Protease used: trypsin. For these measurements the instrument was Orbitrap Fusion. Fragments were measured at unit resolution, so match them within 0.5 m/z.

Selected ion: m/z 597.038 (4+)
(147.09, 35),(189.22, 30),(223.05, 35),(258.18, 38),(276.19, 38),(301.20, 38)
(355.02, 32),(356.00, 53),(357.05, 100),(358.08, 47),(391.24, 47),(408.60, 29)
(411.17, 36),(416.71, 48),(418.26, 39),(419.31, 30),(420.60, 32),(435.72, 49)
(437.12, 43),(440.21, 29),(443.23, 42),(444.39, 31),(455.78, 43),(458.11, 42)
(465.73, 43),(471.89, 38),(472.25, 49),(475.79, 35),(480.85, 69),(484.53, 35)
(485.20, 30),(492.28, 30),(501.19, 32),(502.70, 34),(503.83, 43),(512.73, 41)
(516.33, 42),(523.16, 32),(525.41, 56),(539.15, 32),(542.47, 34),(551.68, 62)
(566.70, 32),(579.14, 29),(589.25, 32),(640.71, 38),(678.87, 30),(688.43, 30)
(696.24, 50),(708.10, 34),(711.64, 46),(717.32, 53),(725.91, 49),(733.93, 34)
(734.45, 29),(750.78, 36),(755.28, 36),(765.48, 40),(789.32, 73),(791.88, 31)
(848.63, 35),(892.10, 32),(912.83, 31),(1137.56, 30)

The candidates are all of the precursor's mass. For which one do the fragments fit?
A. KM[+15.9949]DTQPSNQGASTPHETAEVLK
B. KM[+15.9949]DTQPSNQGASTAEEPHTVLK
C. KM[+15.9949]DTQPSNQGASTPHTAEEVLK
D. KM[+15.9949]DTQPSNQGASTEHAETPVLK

C = KM[+15.9949]DTQPSNQGASTPHTAEEVLK.

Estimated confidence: 0.99
Peaks accounted for:
147.09: y1
276.19: b2
391.24: b3
492.28: b4
579.14: b11-H2O²⁺ or b11-NH3²⁺
688.43: y6
717.32: b6
734.45: y14²⁺
789.32: y7
791.88: y15²⁺